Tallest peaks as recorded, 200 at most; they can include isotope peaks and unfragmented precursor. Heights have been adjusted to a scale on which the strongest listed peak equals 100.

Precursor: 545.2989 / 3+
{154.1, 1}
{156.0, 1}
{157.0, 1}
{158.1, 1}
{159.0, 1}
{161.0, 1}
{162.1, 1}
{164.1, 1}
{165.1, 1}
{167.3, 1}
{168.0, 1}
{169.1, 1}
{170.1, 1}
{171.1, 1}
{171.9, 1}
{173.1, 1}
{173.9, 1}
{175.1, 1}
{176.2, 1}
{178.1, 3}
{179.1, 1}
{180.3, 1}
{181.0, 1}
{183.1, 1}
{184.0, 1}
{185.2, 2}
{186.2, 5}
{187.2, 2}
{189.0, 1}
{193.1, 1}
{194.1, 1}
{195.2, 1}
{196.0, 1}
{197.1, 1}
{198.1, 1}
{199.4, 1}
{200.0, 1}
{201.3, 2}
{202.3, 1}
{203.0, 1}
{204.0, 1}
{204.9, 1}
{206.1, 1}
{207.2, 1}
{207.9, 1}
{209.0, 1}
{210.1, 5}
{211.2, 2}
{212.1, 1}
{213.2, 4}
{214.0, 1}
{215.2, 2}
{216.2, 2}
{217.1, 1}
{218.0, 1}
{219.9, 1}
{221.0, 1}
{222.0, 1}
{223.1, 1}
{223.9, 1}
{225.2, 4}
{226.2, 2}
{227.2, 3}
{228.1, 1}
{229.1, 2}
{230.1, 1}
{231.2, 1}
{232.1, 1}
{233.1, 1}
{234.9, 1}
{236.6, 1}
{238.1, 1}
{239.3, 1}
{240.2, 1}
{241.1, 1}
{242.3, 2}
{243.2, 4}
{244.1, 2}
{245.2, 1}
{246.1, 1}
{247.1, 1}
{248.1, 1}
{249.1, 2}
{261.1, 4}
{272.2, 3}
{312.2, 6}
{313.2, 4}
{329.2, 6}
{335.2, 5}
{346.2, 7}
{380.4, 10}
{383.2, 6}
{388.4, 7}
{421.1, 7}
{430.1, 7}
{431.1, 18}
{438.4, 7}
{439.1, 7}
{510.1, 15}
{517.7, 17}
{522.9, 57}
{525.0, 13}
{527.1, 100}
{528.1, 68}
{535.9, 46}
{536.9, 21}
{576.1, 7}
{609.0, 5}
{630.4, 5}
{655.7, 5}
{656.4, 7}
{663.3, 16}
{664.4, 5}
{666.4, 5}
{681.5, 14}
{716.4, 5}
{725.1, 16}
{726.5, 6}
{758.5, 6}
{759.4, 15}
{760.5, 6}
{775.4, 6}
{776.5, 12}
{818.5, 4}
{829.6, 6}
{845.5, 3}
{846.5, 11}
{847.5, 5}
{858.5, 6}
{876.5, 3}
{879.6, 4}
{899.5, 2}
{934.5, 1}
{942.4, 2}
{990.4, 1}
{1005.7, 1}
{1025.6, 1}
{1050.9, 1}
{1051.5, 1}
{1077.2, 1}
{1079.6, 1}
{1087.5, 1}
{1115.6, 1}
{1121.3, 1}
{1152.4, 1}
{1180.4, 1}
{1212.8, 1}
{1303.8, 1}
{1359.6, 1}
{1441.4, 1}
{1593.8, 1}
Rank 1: K[Carbamidomethyl]SPIFEVLSDDAKK - 0.55 / [Carbamidomethyl]-KSPIFEVLSDDAKK - 0.35
The peaks do not settle the modification site.
Measured neutral mass: 1632.875 Da
Fragment ions (best match): 242.3 (b4^2), 329.2 (y3-NH3), 346.2 (y3), 380.4 (b6^2 or y7-NH3^2), 438.4 (y8^2), 630.4 (b5), 663.3 (y6), 664.4 (y6+i), 681.5 (y12^2), 725.1 (y13^2), 758.5 (y7-H2O), 759.4 (b6), 760.5 (b6+i), 776.5 (y7), 858.5 (b7)

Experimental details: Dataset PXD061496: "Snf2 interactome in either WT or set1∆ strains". The biological material was derived from Saccharomyces cerevisiae. Conditions of this sample: material: Snf2-GFP affinity purification; extract: GFP nanobody pull-down, in-gel trypsin digest. The protein sample was treated with trypsin for digestion. The measurements were made on Orbitrap Fusion. Fragments were measured at unit resolution, so match them within 0.5 m/z.